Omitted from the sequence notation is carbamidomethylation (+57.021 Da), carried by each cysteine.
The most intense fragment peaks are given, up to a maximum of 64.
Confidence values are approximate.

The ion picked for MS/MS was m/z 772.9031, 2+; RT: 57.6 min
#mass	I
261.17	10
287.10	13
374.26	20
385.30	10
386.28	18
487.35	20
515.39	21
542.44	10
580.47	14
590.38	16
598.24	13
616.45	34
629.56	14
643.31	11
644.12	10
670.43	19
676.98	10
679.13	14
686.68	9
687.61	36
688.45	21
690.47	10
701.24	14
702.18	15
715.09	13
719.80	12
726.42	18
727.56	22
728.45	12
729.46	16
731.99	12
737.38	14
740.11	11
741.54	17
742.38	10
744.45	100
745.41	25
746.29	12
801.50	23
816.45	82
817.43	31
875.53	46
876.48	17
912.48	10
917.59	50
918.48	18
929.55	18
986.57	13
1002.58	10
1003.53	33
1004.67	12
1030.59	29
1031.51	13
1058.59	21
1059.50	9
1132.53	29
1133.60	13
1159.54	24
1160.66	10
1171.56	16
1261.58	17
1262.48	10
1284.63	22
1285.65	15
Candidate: GILEEQMGAELLNK, probability 99%
Mods: none | Chemical formula: C66H113N17O23S | Monoisotopic mass: 1543.7916 Da | Source protein: non-specific serine/threonine protein kinase (TCDM_00285, V5C224) | Position in protein: 437-450 | Taxon: Trypanosoma cruzi | Order not shown by the fragments: G1-L3, N13-K14
Fragment matches:
y7: 744.45
y8: 875.53
y6: 687.61
y5: 616.45
y9: 1003.53
y10: 1132.53
a10: 1030.59
y7 iso1: 745.41
b7: 801.50
b12: 1284.63
y6 iso1: 688.45
b10: 1058.59
y4: 487.35
y3: 374.26
b6: 670.43
y7-H2O: 726.42
b9: 929.55
y11: 1261.58
y8 iso1: 876.48
b11: 1171.56
b12 iso1: 1285.65
y10 iso1: 1133.60
y9-NH3: 986.57
y9 iso1: 1004.67
b9-NH3: 912.48
b5: 542.44
y11 iso1: 1262.48
y2: 261.17
a4: 385.30
b10 iso1: 1059.50

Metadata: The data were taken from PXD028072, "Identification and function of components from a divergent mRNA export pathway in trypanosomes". In terms of species, the sample is from Trypanosoma cruzi Dm28c. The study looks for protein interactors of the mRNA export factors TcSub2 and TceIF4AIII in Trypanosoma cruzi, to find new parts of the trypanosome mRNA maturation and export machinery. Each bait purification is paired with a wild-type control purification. The sample: strain: Dm28c; genotype: wild type. For digestion, trypsin was used. Instrument: LTQ Orbitrap XL ETD. Low-resolution MS/MS; allow 0.5 m/z on fragment masses.